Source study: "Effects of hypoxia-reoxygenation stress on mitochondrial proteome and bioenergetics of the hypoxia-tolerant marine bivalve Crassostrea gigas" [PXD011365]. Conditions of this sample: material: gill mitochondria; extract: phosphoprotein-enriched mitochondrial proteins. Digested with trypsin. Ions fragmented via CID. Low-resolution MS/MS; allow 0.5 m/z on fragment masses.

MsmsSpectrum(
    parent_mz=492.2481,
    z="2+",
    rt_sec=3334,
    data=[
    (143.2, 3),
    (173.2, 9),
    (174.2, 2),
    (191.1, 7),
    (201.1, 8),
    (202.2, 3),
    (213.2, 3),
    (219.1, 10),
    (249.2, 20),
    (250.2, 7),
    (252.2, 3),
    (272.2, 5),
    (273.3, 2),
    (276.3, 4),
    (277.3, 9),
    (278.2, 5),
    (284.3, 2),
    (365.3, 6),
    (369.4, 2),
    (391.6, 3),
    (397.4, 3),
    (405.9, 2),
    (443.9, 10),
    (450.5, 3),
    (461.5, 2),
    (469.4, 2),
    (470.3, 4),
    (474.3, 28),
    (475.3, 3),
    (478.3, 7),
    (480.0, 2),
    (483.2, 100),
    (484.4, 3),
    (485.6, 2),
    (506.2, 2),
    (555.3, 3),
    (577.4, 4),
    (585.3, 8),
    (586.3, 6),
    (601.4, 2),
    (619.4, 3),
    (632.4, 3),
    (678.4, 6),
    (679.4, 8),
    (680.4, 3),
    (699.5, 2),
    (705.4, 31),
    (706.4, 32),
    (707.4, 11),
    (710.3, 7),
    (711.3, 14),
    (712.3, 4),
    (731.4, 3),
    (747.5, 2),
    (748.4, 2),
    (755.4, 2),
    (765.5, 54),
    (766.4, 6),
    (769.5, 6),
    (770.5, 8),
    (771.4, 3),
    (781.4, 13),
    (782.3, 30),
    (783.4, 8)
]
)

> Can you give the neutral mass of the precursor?
It comes to 982.482 Da, via (m/z − 1.00728) × 2.

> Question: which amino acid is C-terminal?
K = lysine.

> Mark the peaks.
y3 at 365.3, y5 at 577.4, y7 at 765.5, b2 at 219.1, b5 at 506.2, b6 at 619.4, b7 at 706.4, y7-18 at 747.5, y7-17 at 748.4, b2-18 at 201.1, b6-18 at 601.4, a2 at 191.1, precursor-18(2+) at 483.2, b7 isotope at 707.4, y7 isotope at 766.4

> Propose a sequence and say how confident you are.
SMSTVISMK
Assignment confidence: 99%